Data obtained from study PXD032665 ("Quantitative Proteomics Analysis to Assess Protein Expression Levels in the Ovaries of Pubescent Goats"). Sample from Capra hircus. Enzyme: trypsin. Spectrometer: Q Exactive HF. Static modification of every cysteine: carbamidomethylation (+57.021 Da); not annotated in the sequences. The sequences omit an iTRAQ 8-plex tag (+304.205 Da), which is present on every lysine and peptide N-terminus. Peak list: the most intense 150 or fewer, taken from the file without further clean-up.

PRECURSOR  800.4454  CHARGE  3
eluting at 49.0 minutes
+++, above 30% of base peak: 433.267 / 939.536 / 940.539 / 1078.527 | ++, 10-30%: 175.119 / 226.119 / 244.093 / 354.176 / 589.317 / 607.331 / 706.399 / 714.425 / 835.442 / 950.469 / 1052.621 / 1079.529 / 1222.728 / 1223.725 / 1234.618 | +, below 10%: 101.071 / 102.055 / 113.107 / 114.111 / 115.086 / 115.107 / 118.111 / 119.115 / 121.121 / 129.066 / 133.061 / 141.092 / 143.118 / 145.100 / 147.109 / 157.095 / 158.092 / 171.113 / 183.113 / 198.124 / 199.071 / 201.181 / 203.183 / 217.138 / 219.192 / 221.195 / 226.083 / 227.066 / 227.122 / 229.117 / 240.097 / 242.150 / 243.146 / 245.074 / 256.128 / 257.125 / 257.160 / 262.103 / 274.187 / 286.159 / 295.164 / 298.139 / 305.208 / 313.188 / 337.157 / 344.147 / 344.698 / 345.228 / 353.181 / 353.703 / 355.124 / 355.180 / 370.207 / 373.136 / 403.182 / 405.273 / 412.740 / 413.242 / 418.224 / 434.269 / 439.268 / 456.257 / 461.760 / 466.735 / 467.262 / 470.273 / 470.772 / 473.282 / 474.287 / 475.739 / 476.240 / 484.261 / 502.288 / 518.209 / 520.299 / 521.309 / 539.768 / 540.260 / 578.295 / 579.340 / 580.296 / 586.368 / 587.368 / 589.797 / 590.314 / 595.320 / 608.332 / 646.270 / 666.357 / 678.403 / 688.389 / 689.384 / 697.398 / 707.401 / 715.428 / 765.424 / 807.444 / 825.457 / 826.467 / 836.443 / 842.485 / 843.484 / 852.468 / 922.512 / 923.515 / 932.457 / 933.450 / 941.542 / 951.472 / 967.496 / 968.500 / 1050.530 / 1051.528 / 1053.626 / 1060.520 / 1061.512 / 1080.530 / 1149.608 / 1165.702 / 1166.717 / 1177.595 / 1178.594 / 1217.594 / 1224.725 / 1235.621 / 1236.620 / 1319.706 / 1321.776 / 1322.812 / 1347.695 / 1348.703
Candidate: QSSVEDQVGLLPQQLQAVR (99%)
PTMs: only the fixed ones | Elemental formula: C96[13C]7H175N30[15N]O34 | Monoisotopic mass: 2398.3123 Da | Bonds covered: 18 of 18 | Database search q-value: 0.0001 | Stretches of unproven order: none
Annotation: 101.071 (Q immonium) | 102.055 (E immonium) | 113.107 (tag reporter) | 114.111 (tag reporter) | 115.107 (tag reporter) | 118.111 (tag reporter) | 119.115 (tag reporter) | 121.121 (tag reporter) | 143.118 (GL-CO internal) | 157.095 (VG internal) | 158.092 (y1-NH3) | 171.113 (GL internal) | 175.119 (y1) | 198.124 (PQ-CO internal) | 226.119 (PQ internal) | 227.066 (ED-H2O internal) | 227.122 (PQ internal iso1) | 229.117 (VE internal) | 242.150 (QL internal) | 244.093 (DQ internal) | 245.074 (ED internal) | 257.125 (QQ internal) | 257.160 (y2-NH3) | 274.187 (y2) | 313.188 (LQA internal) | 344.147 (VED internal) | 345.228 (y3) | 354.176 (PQQ internal) | 355.124 (EDQ-H2O internal) | 355.180 (PQQ internal iso1) | 370.207 (QQL internal) | 373.136 (EDQ internal) | 403.182 (SSVE internal) | 405.273 (a1) | 433.267 (b1) | 434.269 (b1 iso1) | 456.257 (y4-NH3) | 461.760 (y8-NH3²⁺) | 467.262 (LPQQ internal) | 470.273 (y8²⁺) | 470.772 (y8²⁺ iso1) | 473.282 (y4) | 474.287 (y4 iso1) | 502.288 (b2-H2O) | 520.299 (b2) | 579.340 (a3) | 586.368 (y5) | 587.368 (y5 iso1) | 589.317 (b3-H2O) | 595.320 (PQQLQ internal) | 607.331 (b3) | 608.332 (b3 iso1) | 666.357 (PQQLQA internal) | 678.403 (a4) | 688.389 (b4-H2O) | 697.398 (y6-NH3) | 706.399 (b4) | 707.401 (b4 iso1) | 714.425 (y6) | 715.428 (y6 iso1) | 807.444 (a5) | 825.457 (y7-NH3) | 826.467 (y7-NH3 iso1) | 835.442 (b5) | 836.443 (b5 iso1) | 842.485 (y7) | 843.484 (y7 iso1) | 922.512 (y8-NH3) | 923.515 (y8-NH3 iso1) | 932.457 (b6-H2O) | 939.536 (y8) | 940.539 (y8 iso1) | 941.542 (y8 iso2) | 950.469 (b6) | 951.472 (b6 iso1) | 1050.530 (a7) | 1051.528 (a7 iso1) | 1052.621 (y9) | 1053.626 (y9 iso1) | 1060.520 (b7-H2O) | 1078.527 (b7) | 1079.529 (b7 iso1) | 1080.530 (b7 iso2) | 1149.608 (a8) | 1165.702 (y10) | 1177.595 (b8) | 1178.594 (b8 iso1) | 1217.594 (b9-NH3) | 1222.728 (y11) | 1223.725 (y11 iso1) | 1224.725 (y11 iso2) | 1234.618 (b9) | 1235.621 (b9 iso1) | 1236.620 (b9 iso2) | 1319.706 (a10) | 1321.776 (y12) | 1347.695 (b10) | 1348.703 (b10 iso1)